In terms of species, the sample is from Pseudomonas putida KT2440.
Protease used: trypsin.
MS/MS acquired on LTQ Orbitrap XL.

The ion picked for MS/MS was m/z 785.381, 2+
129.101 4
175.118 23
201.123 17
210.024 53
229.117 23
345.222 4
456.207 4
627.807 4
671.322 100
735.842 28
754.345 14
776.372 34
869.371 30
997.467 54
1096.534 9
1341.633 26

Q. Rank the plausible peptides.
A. VESGTVKDETWYR
Match confidence: 0.99
Also possible: none found

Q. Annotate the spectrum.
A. 175.118 (y1); 754.345 (y5); 869.371 (y6); 997.467 (y7); 1096.534 (y8); 627.807 (y10^2); 1341.633 (y11); 671.322 (y11^2); 735.842 (y12^2); 229.117 (b2); 456.207 (b5-H2O); 201.123 (a2); 776.372 (prec-H2O^2)